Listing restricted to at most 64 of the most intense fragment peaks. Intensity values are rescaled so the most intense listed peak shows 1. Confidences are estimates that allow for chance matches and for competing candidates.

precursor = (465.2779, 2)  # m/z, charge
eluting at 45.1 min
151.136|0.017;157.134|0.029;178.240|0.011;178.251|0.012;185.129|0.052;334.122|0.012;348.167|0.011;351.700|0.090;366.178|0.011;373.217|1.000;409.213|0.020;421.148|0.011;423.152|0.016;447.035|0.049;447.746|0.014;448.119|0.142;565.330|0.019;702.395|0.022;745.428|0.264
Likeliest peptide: ALPALVMSK, probability 0.60; else something unlisted, probability 0.40
Precursor neutral mass: 928.541 Da
Peak identities:
  745.428 y7
  373.217 y7^2+
  185.129 b2
  157.134 a2

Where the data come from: The origin of the sample is Homo sapiens. Sample details: material: CD34-enriched hematopoietic progenitor cells from mobilized blood; clinical group: benign (no hematological malignancy); extract: HLA class I peptides (W6/32 immunoaffinity); method: nano-LC-MS/MS, Orbitrap Fusion Lumos, CID, positive. Proteolytic digestion was not part of the sample preparation. Tandem mass spectra were obtained by CID.